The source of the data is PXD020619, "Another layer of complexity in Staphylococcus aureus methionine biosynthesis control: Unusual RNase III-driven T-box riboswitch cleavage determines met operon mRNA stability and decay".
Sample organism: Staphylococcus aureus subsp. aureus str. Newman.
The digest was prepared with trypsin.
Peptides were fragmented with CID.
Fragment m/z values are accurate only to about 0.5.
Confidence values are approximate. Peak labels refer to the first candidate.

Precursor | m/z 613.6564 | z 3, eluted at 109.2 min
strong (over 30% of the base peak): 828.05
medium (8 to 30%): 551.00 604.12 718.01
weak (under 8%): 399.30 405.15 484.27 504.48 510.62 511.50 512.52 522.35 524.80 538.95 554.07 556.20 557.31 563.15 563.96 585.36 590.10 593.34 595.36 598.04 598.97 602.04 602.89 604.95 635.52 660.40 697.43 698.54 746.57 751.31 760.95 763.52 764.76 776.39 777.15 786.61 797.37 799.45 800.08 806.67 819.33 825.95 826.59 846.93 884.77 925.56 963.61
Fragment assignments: 538.95 (b10^2) | 604.12 (y10^2) | 635.52 (y5) | 660.40 (y11^2) | 718.01 (y12^2) | 763.52 (y6) | 799.45 (y13^2) | 828.05 (y14^2)
Candidates, best first: {"ALGYDIDKEAQIDLFK": 0.99}
Modifications: none
Chemical formula: C84H131N19O27
Monoisotopic mass: 1837.9462 Da
Mass error: +0.6 ppm
Share of listed intensity explained: 59%
Backbone bonds with an ion: 7 of 15
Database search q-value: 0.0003
From protein: 2-isopropylmalate synthase (leuA, A6QIQ3)
Protein positions: 343-358
Organism: Staphylococcus aureus
Residues whose order the peaks leave open: A1-L2, D7-A10, I12-K16